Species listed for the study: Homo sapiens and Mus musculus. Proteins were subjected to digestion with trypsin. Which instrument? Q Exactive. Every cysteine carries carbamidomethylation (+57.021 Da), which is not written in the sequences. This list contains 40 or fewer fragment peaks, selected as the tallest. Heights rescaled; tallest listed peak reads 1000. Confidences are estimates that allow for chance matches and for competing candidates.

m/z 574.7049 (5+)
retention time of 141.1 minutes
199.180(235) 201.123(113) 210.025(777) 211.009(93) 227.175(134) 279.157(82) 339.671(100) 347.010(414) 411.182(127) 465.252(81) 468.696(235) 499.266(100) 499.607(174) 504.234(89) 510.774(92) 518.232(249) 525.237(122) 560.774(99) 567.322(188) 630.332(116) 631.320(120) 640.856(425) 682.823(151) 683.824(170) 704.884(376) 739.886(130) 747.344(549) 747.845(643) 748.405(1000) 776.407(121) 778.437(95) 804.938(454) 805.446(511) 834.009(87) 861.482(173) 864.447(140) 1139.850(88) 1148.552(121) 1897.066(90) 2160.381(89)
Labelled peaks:
y(6)	630.332
y(8)	864.447
y(9)^2	510.774
y(10)^2	567.322
y(11)^2	640.856
y(12)^2	704.884
y(13)^2	748.405
y(13)^3	499.266
y(14)^2	804.938
y(15)^2	861.482
y(20)^3	776.407
b(6)^2	411.182
b(7)^2	468.696
b(8)^2	518.232
b(9)	1148.552
b(10)^2	631.320
y(13)-NH3^2	739.886
LL-CO internal	199.180
LS internal	201.123
LL internal	227.175
y(14)^2 isotope	805.446
Interpretation: HKYNYDDVLLLSQFIRPHGGMLPR
Confidence: 0.99
Other candidates: none in contention
Modifications: none
Formula: C131H201N37O34S
Precursor mass error: +0.8 ppm
Explained intensity: 56%
Bonds covered: 13 of 23
Source protein: Large ribosomal subunit protein mL66 (MRPS18A, Q9NVS2)